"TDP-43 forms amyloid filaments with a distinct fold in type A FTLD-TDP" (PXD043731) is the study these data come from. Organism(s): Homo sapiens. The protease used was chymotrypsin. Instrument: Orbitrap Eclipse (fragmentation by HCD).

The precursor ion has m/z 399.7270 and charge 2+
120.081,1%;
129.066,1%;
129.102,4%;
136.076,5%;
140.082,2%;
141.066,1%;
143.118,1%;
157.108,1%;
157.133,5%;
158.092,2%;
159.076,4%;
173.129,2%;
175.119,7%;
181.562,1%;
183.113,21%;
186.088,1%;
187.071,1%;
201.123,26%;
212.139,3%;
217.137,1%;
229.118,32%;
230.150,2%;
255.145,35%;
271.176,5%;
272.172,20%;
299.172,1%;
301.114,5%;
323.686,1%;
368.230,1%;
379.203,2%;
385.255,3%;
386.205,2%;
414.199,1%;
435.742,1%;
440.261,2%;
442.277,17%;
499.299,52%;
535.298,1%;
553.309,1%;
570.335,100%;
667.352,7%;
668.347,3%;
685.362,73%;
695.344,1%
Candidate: LDAGGIPR
Assignment confidence: almost certain, 99%
Not ruled out: none
PTMs: none | Formula: C34H59N11O11 | Mass error: -0.1 ppm | Intensity explained: 86% | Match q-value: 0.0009 | Protein match: Calcium/calmodulin-dependent protein kinase type II subunit alpha (CAMK2A, Q9UQM7) | Location: 438-445 | Order not shown by the fragments: none
What each peak is:
mz,ion
175.119,y1
272.172,y2
385.255,y3
442.277,y4
499.299,y5
570.335,y6
685.362,y7
229.118,b2
414.199,b5
157.108,y1-H2O
158.092,y1-NH3
255.145,y2-NH3
368.230,y3-NH3
553.309,y6-NH3
667.352,y7-H2O
201.123,a2
386.205,a5
129.066,int. AG
159.076,int. DA-CO
186.088,int. AGG
187.071,int. DA
299.172,int. AGGI
301.114,int. DAGG